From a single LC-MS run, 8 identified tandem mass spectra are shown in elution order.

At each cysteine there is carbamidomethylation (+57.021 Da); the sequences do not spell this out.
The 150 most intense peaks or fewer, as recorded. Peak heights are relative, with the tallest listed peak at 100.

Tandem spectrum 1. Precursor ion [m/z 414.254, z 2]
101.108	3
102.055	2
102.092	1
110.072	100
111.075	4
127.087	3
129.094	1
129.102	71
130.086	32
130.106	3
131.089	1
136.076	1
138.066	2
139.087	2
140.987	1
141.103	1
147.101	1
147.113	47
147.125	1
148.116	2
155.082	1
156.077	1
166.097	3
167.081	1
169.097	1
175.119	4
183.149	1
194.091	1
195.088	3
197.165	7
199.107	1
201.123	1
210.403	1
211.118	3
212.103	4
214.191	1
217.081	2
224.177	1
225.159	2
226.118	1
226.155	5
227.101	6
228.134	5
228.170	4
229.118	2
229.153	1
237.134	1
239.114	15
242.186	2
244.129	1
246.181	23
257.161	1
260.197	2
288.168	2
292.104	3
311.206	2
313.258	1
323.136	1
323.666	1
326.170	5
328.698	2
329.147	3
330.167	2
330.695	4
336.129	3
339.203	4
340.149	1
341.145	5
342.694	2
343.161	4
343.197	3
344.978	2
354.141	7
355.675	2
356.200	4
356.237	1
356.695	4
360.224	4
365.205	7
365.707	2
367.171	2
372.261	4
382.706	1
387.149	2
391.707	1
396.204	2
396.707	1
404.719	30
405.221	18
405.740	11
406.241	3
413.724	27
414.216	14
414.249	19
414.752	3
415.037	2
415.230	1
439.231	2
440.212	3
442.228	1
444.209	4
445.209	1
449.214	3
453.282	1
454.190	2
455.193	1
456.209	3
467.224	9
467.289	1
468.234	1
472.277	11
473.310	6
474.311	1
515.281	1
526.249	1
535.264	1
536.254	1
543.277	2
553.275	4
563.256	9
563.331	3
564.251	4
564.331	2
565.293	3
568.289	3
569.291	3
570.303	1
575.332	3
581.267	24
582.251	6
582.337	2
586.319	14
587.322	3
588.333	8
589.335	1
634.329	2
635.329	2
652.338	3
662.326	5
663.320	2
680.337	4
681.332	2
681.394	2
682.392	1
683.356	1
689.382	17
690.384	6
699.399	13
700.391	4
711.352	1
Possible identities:
1. KINPEVK 99%
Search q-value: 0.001
From protein: GH18 domain-containing protein (AXG93_1617s1040, A0A176W6G0)
Protein's organism: Marchantia polymorpha
Order taken from the database: none
Assignments: 101.108 -> a1+, 102.055 -> imm(E), 129.102 -> y1-H2O+, 130.086 -> y1-NH3+, 130.106 -> y1-H2O+ M+1, 131.089 -> y1-NH3+ M+1, 147.113 -> y1+, 148.116 -> y1+ M+1, 214.191 -> a2+, 224.177 -> b2-H2O+, 225.159 -> b2-NH3+, 228.170 -> y2-H2O+, 229.153 -> y2-NH3+, 242.186 -> b2+, 246.181 -> y2+, 323.136 -> int. NPE-H2O, 326.170 -> int. PEV, 339.203 -> b3-NH3+, 341.145 -> int. NPE, 405.740 -> precursor-NH3++, 406.241 -> precursor-NH3++ M+1, 440.212 -> int. NPEV, 453.282 -> b4+, 472.277 -> y4+, 565.293 -> b5-NH3+, 586.319 -> y5+, 587.322 -> y5+ M+1, 681.394 -> b6+, 682.392 -> b6+ M+1, 699.399 -> y6+
Likely also present: HTDLNVK [z=2] - 239.114 -> b2+, 354.141 -> b3+, 360.224 -> y3+, 467.224 -> b4+, 473.310 -> y4+, 581.267 -> b5+, 588.333 -> y5+, 680.337 -> b6+, 689.382 -> y6+

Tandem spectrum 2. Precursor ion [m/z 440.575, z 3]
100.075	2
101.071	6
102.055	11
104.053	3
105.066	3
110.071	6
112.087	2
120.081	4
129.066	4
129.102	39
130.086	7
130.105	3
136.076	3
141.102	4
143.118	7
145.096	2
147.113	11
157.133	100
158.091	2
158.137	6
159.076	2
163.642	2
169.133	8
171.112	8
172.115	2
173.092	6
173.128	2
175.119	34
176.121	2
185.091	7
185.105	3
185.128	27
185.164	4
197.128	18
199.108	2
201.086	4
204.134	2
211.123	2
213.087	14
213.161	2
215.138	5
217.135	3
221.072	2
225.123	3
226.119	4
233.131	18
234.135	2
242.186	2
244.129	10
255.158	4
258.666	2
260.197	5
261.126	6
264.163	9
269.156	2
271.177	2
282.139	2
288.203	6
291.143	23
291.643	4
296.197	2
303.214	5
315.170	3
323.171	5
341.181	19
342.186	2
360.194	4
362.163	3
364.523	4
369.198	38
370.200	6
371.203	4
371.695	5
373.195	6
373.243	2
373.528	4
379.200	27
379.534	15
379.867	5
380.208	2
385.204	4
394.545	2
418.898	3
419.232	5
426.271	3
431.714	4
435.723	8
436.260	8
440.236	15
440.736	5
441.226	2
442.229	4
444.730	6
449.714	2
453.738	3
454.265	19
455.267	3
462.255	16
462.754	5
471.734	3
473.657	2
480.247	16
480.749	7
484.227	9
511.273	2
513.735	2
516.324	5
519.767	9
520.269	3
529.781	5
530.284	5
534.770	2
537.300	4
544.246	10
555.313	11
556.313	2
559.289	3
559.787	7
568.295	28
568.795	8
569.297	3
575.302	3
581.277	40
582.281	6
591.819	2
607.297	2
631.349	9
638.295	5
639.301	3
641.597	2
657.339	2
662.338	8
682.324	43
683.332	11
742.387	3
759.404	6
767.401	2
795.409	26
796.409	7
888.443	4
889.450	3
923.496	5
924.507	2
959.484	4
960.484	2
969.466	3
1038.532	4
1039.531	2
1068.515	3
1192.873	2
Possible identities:
1. ALPDKITPDGHR 99%
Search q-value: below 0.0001
Order taken from the database: A1-L2, G10-H11
Assignments: 110.071 -> imm(H), 112.087 -> imm(R-NH3), 157.133 -> a2+, 158.091 -> y1-NH3+, 158.137 -> a2+ M+1, 171.112 -> int. TP-CO, 172.115 -> int. TP-CO M+1, 175.119 -> y1+, 176.121 -> y1+ M+1, 185.091 -> int. PD-CO, 185.105 -> y3++, 185.128 -> b2+, 197.128 -> int. IT-H2O, 199.108 -> int. TP, 213.087 -> int. PD, 215.138 -> int. IT, 242.186 -> int. KI, 244.129 -> int. DK, 282.139 -> y5-H2O++, 291.143 -> y5++, 291.643 -> y5++ M+1, 341.181 -> int. PDK, 342.186 -> int. PDK M+1, 369.198 -> y3+, 370.200 -> y3+ M+1, 379.200 -> b4-H2O+, 453.738 -> y8-NH3++, 454.265 -> int. LPDK, 455.267 -> int. LPDK M+1, 462.255 -> y8++, 462.754 -> y8++ M+1, 484.227 -> y4+, 519.767 -> y9++, 520.269 -> y9++ M+1, 555.313 -> int. PDKIT, 556.313 -> int. PDKIT M+1, 559.289 -> y10-H2O++, 559.787 -> y10-NH3++, 568.295 -> y10++, 568.795 -> y10++ M+1, 569.297 -> y10++ M+2, 581.277 -> y5+, 582.281 -> y5+ M+1, 682.324 -> y6+, 683.332 -> y6+ M+1, 795.409 -> y7+, 796.409 -> y7+ M+1, 923.496 -> y8+, 924.507 -> y8+ M+1, 1038.532 -> y9+, 1039.531 -> y9+ M+1

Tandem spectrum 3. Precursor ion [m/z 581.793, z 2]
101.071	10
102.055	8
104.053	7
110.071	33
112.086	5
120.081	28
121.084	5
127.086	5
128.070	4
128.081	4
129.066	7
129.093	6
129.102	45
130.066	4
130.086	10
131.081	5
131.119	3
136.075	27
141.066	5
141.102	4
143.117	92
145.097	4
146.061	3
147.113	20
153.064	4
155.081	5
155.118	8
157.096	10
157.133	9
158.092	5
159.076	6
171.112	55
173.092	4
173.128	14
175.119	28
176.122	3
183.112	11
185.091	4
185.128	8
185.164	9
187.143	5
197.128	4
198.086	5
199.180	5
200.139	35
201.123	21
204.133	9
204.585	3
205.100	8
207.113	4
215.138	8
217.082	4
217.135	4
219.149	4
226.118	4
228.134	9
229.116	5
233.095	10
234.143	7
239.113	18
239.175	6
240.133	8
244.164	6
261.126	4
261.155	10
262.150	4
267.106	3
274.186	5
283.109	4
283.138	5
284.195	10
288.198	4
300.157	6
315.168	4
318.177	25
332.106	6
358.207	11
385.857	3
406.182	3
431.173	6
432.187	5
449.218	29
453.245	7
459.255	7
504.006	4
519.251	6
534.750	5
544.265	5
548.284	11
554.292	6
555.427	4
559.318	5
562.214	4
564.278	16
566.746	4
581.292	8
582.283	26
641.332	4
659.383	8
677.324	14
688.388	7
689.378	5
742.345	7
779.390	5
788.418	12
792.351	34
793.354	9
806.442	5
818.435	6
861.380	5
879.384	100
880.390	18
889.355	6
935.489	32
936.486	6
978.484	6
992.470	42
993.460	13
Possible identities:
1. GLLSDEVMGNK 99%
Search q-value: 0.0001
Order taken from the database: G1-L2
Assignments: 102.055 -> imm(E), 104.053 -> imm(M), 129.102 -> y1-H2O+, 130.086 -> y1-NH3+, 143.117 -> a2+, 147.113 -> y1+, 171.112 -> b2+, 261.155 -> y2+, 284.195 -> b3+, 318.177 -> y3+, 332.106 -> int. SDE, 431.173 -> int. SDEV, 432.187 -> y4-NH3+, 449.218 -> y4+, 548.284 -> y5+, 677.324 -> y6+, 792.351 -> y7+, 793.354 -> y7+ M+1, 861.380 -> y8-H2O+, 879.384 -> y8+, 880.390 -> y8+ M+1, 992.470 -> y9+

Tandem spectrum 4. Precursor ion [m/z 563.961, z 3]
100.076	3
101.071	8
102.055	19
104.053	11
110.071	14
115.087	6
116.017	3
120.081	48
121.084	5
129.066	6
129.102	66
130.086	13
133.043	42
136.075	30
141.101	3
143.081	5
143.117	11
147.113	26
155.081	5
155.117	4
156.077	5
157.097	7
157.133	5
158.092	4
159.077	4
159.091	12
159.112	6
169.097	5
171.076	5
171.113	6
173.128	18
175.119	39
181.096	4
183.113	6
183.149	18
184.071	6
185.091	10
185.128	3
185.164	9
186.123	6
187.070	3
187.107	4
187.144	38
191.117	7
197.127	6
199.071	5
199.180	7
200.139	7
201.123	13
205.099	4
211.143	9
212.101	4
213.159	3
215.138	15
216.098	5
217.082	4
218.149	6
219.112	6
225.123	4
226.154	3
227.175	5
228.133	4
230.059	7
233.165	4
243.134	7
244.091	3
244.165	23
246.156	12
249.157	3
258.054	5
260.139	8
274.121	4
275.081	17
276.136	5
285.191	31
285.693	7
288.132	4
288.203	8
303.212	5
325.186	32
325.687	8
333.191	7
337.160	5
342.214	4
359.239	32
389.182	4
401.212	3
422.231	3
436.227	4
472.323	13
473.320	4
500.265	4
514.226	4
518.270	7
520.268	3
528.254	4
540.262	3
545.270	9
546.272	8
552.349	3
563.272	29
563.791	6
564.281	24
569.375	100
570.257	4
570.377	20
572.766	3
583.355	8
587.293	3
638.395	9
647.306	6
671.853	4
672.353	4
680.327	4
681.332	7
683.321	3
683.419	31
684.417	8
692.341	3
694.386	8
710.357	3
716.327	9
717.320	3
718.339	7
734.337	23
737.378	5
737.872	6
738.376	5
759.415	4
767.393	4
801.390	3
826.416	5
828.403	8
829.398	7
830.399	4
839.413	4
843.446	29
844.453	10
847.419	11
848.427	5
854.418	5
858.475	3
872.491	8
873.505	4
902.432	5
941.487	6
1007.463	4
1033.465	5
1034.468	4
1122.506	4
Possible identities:
1. M[+15.9949]KELESICNPIIAR 99%
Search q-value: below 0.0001
Order taken from the database: M1-K2, E3-E5
Assignments: 102.055 -> imm(E), 104.053 -> imm(M), 133.043 -> imm(C(cam)), 158.092 -> y1-NH3+, 175.119 -> y1+, 246.156 -> y2+, 276.136 -> b2+, 285.191 -> y5++, 285.693 -> y5++ M+1, 325.186 -> int. NPI, 342.214 -> y6++, 359.239 -> y3+, 422.231 -> y7++, 472.323 -> y4+, 552.349 -> y5-NH3+, 569.375 -> y5+, 570.377 -> y5+ M+1, 647.306 -> b5+, 683.419 -> y6+, 684.417 -> y6+ M+1, 716.327 -> b6-H2O+, 734.337 -> b6+, 826.416 -> y7-NH3+, 843.446 -> y7+, 844.453 -> y7+ M+1, 847.419 -> b7+, 848.427 -> b7+ M+1

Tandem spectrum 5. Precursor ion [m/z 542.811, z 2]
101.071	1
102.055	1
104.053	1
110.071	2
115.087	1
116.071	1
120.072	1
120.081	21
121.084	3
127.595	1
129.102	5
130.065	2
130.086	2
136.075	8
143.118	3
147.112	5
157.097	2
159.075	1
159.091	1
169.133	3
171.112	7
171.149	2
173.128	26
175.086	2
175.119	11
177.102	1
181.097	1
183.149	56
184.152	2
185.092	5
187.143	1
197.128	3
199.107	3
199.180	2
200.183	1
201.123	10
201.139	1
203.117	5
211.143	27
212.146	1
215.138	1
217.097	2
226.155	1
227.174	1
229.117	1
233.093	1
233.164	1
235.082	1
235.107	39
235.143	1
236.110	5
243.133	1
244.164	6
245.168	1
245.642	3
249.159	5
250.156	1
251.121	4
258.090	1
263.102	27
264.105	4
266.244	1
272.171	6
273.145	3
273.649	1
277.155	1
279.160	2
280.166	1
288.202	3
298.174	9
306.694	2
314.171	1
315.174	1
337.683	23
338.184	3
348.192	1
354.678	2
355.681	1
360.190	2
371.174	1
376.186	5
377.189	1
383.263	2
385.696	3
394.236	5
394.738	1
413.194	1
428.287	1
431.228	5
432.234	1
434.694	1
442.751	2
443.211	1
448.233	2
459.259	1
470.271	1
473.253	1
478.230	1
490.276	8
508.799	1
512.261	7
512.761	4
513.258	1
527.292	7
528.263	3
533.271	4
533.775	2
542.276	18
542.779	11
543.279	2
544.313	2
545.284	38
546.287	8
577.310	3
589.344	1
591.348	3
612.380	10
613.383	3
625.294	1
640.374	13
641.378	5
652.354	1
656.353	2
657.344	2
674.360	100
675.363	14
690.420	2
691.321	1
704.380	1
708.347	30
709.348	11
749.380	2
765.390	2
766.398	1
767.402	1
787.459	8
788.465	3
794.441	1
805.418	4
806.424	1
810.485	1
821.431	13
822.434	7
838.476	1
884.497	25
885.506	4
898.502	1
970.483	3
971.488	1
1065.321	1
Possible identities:
1. SLPIPSPAFR 99%
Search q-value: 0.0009
Order taken from the database: S1-L2, P7-F9
Assignments: 120.081 -> imm(F), 121.084 -> imm(F) M+1, 173.128 -> a2+, 175.119 -> y1+, 201.123 -> b2+, 298.174 -> b3+, 337.683 -> y6++, 338.184 -> y6++ M+1, 442.751 -> y8++, 473.253 -> y4-NH3+, 490.276 -> y4+, 577.310 -> y5+, 656.353 -> y6-H2O+, 674.360 -> y6+, 675.363 -> y6+ M+1, 884.497 -> y8+, 885.506 -> y8+ M+1
Likely also present: DFIYPCLR [z=2] - 263.102 -> b2+, 288.202 -> y2+, 376.186 -> b3+, 448.233 -> y3+, 545.284 -> y4+, 708.347 -> y5+, 821.431 -> y6+

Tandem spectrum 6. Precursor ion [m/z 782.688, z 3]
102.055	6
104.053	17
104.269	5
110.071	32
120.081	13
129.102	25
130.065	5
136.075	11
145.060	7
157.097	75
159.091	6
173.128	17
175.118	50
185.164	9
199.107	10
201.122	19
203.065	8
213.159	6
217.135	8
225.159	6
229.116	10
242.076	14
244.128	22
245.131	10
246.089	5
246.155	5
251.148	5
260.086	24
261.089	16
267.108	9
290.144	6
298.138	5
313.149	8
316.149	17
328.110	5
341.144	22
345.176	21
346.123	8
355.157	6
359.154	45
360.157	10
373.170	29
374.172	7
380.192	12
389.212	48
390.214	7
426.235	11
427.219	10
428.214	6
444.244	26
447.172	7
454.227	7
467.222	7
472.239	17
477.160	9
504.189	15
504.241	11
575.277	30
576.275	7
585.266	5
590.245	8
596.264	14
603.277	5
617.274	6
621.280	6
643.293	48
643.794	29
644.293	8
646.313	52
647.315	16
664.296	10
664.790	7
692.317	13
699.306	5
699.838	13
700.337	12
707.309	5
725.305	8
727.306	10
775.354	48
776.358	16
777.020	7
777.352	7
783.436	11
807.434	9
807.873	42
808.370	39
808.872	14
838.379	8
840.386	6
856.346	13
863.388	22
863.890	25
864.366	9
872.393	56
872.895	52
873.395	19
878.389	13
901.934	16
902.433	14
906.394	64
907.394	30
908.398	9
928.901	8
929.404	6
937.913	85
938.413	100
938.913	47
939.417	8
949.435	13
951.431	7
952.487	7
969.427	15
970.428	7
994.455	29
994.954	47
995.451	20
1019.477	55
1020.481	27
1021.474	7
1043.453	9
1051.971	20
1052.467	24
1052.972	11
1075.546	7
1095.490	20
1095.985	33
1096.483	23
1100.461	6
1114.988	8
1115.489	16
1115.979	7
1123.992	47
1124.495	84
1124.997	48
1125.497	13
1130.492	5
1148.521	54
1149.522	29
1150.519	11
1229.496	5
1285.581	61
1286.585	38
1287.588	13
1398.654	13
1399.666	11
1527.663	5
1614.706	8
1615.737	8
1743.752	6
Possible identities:
1. VGSDLMESEIHELMEAADVDR 99%
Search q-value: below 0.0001
From protein: non-specific serine/threonine protein kinase (AXG93_3960s1100, A0A176VIS6)
Protein's organism: Marchantia polymorpha
Order taken from the database: S8-E9
Assignments: 102.055 -> imm(E), 104.053 -> imm(M), 110.071 -> imm(H), 129.102 -> a2+, 145.060 -> int. GS, 157.097 -> b2+, 175.118 -> y1+, 201.122 -> int. DL-CO, 203.065 -> int. SD, 217.135 -> int. LM-CO, 229.116 -> int. DL, 242.076 -> int. GSD-H2O, 244.128 -> b3+, 245.131 -> int. LM, 251.148 -> int. IH, 260.086 -> int. GSD, 261.089 -> int. ME, 267.108 -> int. HE, 290.144 -> y2+, 298.138 -> int. SDL-H2O, 316.149 -> int. SDL, 328.110 -> int. ESE-H2O, 341.144 -> b4-H2O+, 346.123 -> int. ESE, 359.154 -> b4+, 360.157 -> int. DLM, 373.170 -> int. GSDL, 374.172 -> int. LME, 380.192 -> int. EIH, 389.212 -> y3+, 390.214 -> y3+ M+1, 444.244 -> a5+, 454.227 -> b5-H2O+, 467.222 -> int. SEIH, 472.239 -> b5+, 477.160 -> int. MESE, 504.241 -> y4+, 575.277 -> y5+, 585.266 -> b6-H2O+, 603.277 -> b6+, 643.293 -> y11++, 643.794 -> y11++ M+1, 644.293 -> y11++ M+2, 646.313 -> y6+, 647.315 -> y6+ M+1, 664.296 -> b12++, 699.838 -> y12++, 700.337 -> y12++ M+1, 775.354 -> y7+, 776.358 -> y7+ M+1, 777.020 -> precursor-NH3+++, 777.352 -> precursor-NH3+++ M+1, 807.873 -> y14++, 808.370 -> y14++ M+1, 808.872 -> y14++ M+2, 863.388 -> y15-H2O++, 863.890 -> y15-H2O++ M+1, 872.393 -> y15++, 872.895 -> y15++ M+1, 873.395 -> y15++ M+2, 906.394 -> y8+, 907.394 -> y8+ M+1, 908.398 -> y8+ M+2, 928.901 -> y16-H2O++, 929.404 -> y16-H2O++ M+1, 937.913 -> y16++, 938.413 -> y16++ M+1, 938.913 -> y16++ M+2, 939.417 -> y16++ M+3, 994.455 -> y17++, 994.954 -> y17++ M+1, 995.451 -> y17++ M+2, 1019.477 -> y9+, 1020.481 -> y9+ M+1, 1051.971 -> y18++, 1052.467 -> y18++ M+1, 1052.972 -> y18++ M+2, 1095.490 -> y19++, 1095.985 -> y19++ M+1, 1096.483 -> y19++ M+2, 1114.988 -> y20-H2O++, 1115.489 -> y20-NH3++, 1123.992 -> y20++, 1124.495 -> y20++ M+1, 1124.997 -> y20++ M+2, 1125.497 -> y20++ M+3, 1148.521 -> y10+, 1149.522 -> y10+ M+1, 1150.519 -> y10+ M+2, 1285.581 -> y11+, 1286.585 -> y11+ M+1, 1287.588 -> y11+ M+2, 1398.654 -> y12+, 1399.666 -> y12+ M+1

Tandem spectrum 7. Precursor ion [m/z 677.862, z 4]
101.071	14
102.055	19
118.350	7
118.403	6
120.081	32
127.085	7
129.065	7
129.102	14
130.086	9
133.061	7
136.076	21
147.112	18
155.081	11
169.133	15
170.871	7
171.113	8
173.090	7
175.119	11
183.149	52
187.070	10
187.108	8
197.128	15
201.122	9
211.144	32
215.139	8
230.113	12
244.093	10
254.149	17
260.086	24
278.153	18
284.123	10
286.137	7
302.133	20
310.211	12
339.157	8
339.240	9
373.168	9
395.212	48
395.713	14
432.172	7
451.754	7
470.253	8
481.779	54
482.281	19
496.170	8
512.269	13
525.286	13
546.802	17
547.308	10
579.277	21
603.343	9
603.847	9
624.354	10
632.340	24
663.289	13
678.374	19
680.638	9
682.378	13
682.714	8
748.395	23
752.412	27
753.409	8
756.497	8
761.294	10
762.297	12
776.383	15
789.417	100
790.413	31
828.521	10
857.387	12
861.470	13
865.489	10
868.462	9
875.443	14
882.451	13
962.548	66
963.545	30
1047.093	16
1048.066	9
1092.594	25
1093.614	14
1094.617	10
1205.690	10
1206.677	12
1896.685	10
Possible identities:
1. LTADDFLVVSGDLVSDVPLGAVAAAHR 90%
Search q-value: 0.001
From protein: Translation initiation factor eIF2B subunit gamma (AXG93_3833s1210, A0A176VLP8)
Protein's organism: Marchantia polymorpha
Order taken from the database: L1-T2, A3-F6, V9-V14, S15-V17, G20-A21, A23-H26
Assignments: 120.081 -> imm(F), 175.119 -> y1+, 197.128 -> b2-H2O+, 215.139 -> b2+, 260.086 -> int. SGD, 284.123 -> int. VSD-H2O, 286.137 -> int. GDL, 302.133 -> int. VSD, 310.211 -> int. VPL, 373.168 -> int. SGDL, 481.779 -> y10++, 482.281 -> y10++ M+1, 525.286 -> y5+, 624.354 -> y6+, 632.340 -> y13++, 663.289 -> b6+, 752.412 -> y8+, 753.409 -> y8+ M+1, 776.383 -> b7+, 865.489 -> y9+, 875.443 -> b8+, 962.548 -> y10+, 963.545 -> y10+ M+1

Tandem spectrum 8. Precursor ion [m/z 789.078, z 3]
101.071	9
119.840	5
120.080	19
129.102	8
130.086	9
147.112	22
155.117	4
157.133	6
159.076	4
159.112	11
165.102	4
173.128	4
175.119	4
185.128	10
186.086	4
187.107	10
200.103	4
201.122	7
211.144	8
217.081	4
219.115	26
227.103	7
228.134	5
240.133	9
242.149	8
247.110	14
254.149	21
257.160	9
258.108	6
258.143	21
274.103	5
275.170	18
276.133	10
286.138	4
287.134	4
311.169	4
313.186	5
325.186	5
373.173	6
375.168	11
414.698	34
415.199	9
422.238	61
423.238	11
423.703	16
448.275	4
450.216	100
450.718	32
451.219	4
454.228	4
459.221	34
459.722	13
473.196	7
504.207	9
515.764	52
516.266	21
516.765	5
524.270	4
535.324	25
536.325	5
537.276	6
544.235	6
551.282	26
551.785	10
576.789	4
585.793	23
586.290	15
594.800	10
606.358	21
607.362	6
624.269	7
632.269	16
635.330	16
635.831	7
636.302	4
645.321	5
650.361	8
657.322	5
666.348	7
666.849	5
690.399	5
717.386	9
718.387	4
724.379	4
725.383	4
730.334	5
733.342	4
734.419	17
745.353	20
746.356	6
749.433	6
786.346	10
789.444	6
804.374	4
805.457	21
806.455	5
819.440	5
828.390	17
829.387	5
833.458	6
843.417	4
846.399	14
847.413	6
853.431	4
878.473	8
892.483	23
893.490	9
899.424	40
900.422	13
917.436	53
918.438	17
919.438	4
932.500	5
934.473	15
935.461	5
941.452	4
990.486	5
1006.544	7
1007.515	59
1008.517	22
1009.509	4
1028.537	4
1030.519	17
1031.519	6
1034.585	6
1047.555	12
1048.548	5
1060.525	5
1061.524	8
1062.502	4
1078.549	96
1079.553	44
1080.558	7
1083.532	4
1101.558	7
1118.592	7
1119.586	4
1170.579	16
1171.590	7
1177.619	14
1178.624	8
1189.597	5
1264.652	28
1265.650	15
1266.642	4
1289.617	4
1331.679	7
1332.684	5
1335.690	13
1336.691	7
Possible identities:
1. M[+15.9949]VQEGALTALASVADSAQALFQK 99%
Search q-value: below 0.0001
From protein: TOG domain-containing protein (AXG93_1440s1130, A0A176W1X6)
Protein's organism: Marchantia polymorpha
Order taken from the database: M1-V2, G5-A6
Assignments: 101.071 -> imm(Q), 120.080 -> imm(F), 129.102 -> y1-H2O+, 130.086 -> y1-NH3+, 147.112 -> y1+, 157.133 -> int. AL-CO, 159.076 -> int. AS, 159.112 -> int. SV-CO, 185.128 -> int. AL, 187.107 -> int. SV, 200.103 -> int. AQ, 219.115 -> a2+, 228.134 -> int. VQ, 247.110 -> b2+, 257.160 -> y2-H2O+, 258.108 -> int. QE, 258.143 -> y2-NH3+, 274.103 -> int. ADS, 275.170 -> y2+, 276.133 -> int. FQ, 286.138 -> int. VAD, 287.134 -> int. SAQ, 311.169 -> b3-CH4SO+, 373.173 -> int. SVAD, 375.168 -> b3+, 422.238 -> y3+, 423.238 -> y3+ M+1, 504.207 -> b4+, 535.324 -> y4+, 536.325 -> y4+ M+1, 606.358 -> y5+, 607.362 -> y5+ M+1, 632.269 -> b6+, 717.386 -> y6-NH3+, 718.387 -> y6-NH3+ M+1, 734.419 -> y6+, 745.353 -> b7+, 746.356 -> b7+ M+1, 805.457 -> y7+, 806.455 -> y7+ M+1, 828.390 -> b8-H2O+, 829.387 -> b8-H2O+ M+1, 846.399 -> b8+, 892.483 -> y8+, 893.490 -> y8+ M+1, 899.424 -> b9-H2O+, 900.422 -> b9-H2O+ M+1, 917.436 -> b9+, 918.438 -> b9+ M+1, 919.438 -> b9+ M+2, 990.486 -> y9-NH3+, 1007.515 -> y9+, 1008.517 -> y9+ M+1, 1030.519 -> b10+, 1031.519 -> b10+ M+1, 1061.524 -> y10-NH3+, 1078.549 -> y10+, 1079.553 -> y10+ M+1, 1080.558 -> y10+ M+2, 1101.558 -> b11+, 1170.579 -> b12-H2O+, 1171.590 -> b12-H2O+ M+1, 1177.619 -> y11+, 1178.624 -> y11+ M+1, 1264.652 -> y12+, 1265.650 -> y12+ M+1, 1335.690 -> y13+, 1336.691 -> y13+ M+1
Likely also present: LQAWSDEDLNAALDELESTLK [z=3] - 242.149 -> b2+, 313.186 -> b3+, 448.275 -> y4+, 690.399 -> y6+, 819.440 -> y7+, 934.473 -> y8+, 1047.555 -> y9+, 1118.592 -> y10+

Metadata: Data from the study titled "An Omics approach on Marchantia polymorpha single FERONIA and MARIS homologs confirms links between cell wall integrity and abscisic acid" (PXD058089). Sample species: Marchantia polymorpha. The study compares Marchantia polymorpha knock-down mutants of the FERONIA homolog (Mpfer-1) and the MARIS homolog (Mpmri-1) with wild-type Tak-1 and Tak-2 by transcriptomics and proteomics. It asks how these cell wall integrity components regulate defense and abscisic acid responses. The sample: run type: fraction series; material: thallus with rhizoids; pooled conditions: Tak-1, Tak-2, Mpfer-1, Mpmri-1; extract: strong cation exchange fractionation; fraction: SCX fraction 8. Protease used: trypsin. Note that the data were acquired on Q Exactive Plus with HCD fragmentation.